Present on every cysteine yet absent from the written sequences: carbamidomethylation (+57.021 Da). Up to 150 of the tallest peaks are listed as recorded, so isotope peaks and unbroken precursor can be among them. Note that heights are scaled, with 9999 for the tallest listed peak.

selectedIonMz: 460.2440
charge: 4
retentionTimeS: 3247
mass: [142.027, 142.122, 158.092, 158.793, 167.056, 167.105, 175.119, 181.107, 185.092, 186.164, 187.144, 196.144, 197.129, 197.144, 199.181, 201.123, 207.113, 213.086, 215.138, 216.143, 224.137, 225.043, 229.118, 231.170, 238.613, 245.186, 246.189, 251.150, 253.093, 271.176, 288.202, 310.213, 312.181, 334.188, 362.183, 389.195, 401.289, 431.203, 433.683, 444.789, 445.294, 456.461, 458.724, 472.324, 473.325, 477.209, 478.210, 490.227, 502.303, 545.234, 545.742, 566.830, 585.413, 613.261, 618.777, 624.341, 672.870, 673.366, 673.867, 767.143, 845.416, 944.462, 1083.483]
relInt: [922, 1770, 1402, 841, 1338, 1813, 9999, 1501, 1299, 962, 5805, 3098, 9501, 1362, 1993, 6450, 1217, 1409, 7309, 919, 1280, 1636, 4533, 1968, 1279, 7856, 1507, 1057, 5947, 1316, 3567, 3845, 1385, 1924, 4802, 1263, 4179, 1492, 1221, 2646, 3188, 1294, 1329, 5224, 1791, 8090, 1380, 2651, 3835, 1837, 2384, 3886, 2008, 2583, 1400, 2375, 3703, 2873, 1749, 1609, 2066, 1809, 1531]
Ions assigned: 158.092 is y1-NH3, 175.119 is y1, 224.137 is b2-H2O, 238.613 is b4-H2O^2, 271.176 is y2-NH3, 288.202 is y2, 362.183 is b3-NH3, 401.289 is y3, 444.789 is y7^2, 472.324 is y4, 473.325 is y4 isotope, 477.209 is b4-NH3, 478.210 is b4-NH3 isotope, 502.303 is y8^2, 545.234 is b9-NH3^2, 566.830 is y9^2, 585.413 is y5, 613.261 is internal PDEDR, 618.777 is b10-NH3^2, 624.341 is y10^2, 672.870 is y11^2, 673.366 is y11^2 isotope, 673.867 is y11^2 2nd isotope
Plausible peptides:
#1 QIHDPDEDRFLALLR | confident, 99%
PTMs: none; Formula: C81H128N24O25; Precursor error: -0.7 ppm; Share of listed intensity explained: 42%; Bond coverage: 10 of 14; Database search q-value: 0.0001; Protein match: Phosphoinositide phosphatase SAC1 (MMYC01_200346, A0A175WHU9); Neutral mass: 1836.947 Da; Residues whose order the peaks leave open: Q1-D4, R9-F10

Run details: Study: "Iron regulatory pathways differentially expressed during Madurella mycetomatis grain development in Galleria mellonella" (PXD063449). The sample was sourced from Madurella mycetomatis. Conditions of this sample: strain: MM55; material: mycelia; treatment: iron limitation; time: 7 days; medium: iron-deplete yeast nitrogen base with glucose and glutamine, pH 6.5; extract: SDS lysate, FASP tryptic digest. enzyme=trypsin. Instrument = Q Exactive; fragmentation = HCD.